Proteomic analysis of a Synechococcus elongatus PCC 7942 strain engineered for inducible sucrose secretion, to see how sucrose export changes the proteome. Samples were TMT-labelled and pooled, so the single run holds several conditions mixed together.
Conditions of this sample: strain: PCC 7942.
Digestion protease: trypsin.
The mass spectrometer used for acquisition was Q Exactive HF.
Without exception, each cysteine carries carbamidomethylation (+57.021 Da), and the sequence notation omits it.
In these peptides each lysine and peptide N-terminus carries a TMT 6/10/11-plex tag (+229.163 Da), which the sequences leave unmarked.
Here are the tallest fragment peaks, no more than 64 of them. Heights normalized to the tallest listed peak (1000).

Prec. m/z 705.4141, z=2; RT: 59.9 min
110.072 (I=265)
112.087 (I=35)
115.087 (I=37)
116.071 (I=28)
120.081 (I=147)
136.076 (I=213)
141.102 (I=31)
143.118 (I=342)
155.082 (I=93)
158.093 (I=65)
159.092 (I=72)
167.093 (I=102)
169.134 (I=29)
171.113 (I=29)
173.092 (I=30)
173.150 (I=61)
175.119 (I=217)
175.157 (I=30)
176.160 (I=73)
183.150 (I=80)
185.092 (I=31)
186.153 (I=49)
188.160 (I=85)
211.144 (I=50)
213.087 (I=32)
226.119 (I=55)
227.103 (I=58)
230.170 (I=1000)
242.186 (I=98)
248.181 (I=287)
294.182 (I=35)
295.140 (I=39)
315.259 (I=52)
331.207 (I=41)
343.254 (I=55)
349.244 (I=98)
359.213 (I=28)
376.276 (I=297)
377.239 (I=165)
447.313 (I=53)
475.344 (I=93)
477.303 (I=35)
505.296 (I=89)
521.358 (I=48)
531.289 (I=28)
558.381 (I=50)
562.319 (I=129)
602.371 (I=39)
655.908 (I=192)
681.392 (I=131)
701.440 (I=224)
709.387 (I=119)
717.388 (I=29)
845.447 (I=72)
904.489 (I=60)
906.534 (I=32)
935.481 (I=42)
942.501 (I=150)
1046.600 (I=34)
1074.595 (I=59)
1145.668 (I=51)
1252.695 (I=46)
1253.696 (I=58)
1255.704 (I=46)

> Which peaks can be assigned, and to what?
376.276 y1 +K | 475.344 y2 +V | 701.440 y4 +PE | 377.239 b1 +F | 505.296 b2 +Q | 562.319 b3 +G | 709.387 b4 +F | 935.481 b6 +PE | 349.244 a1 | 477.303 a2 | 681.392 a4 | 120.081 immonium F | 230.170 whole tag

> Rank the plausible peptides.
FQGFPEVK
Posterior probability: 99%

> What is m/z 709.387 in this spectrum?
m/z 709.387 represents b4, namely the first 4 residues (FQGF), charge 1+.

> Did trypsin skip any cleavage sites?
No missed cleavages.

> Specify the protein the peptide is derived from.
Methylase involved in ubiquinone/menaquinone biosynthesis-like (Synpcc7942_0046, Q31S91), residues 103 to 110.

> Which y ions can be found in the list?
y1, y2 and y4.